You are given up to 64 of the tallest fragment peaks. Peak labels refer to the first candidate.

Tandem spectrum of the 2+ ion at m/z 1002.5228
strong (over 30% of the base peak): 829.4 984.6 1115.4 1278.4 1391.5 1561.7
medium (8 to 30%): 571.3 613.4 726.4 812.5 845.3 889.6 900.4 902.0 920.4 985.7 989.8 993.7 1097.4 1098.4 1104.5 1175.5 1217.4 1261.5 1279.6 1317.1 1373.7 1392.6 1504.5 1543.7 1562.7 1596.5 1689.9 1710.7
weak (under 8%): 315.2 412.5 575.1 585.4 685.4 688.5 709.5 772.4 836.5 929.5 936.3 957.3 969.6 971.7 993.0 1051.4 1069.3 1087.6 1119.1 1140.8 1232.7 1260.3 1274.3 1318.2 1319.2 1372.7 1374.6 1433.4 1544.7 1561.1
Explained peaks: 571.3 y4; 685.4 y5 +N; 829.4 y7 +GS; 900.4 y8 +A; 1115.4 y10 +NT; 1278.4 y11 +Y; 1391.5 y12 +I; 1504.5 y13 +I; 1561.7 y14 +G; 1689.9 y15 +K; 845.3 y15^2; 902.0 y16^2 +L; 315.2 b3 +SNL; 613.4 b6 +KGI; 726.4 b7 +I; 889.6 b8 +Y; 1104.5 b10 +NT; 1175.5 b11 +A; 1232.7 b12 +G; 1596.5 b15 +SNY; 1710.7 b16 +N; 929.5 b17^2 +F; 1097.4 y10-18; 1261.5 y11-17; 1373.7 y12-18; 1543.7 y14-18; 709.5 b7-17; 1087.6 b10-17; 585.4 a6; 993.7 precursor-18^2; 1098.4 y10-18 13C; 1392.6 y12 13C; 1562.7 y14 13C
Peptide matches: {"SNLKGIIYNTAGSNYNFK": "99%"}
Formula: C90H138N24O28
Theoretical neutral mass: 2003.0112 Da
Bonds covered: 15 of 17
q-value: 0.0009
Taxon: Lactiplantibacillus plantarum
Precursor neutral mass: 2003.031 Da
Residues whose order the peaks leave open: S1-N2, N9-T10

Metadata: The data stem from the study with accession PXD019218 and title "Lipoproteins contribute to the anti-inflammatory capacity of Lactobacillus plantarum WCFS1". Derived from Lactiplantibacillus plantarum WCFS1. Experimental condition: strain: WCFS1; material: culture supernatant proteins; medium: chemically defined medium; extract: TCA precipitation, SDS-PAGE gel slices; genotype: lgt deletion mutant; fraction: gel slice 5. Enzymatic digestion was performed using trypsin. MS instrument: LTQ Orbitrap | fragmentation: CID. Fragments were measured at unit resolution, so match them within 0.5 m/z.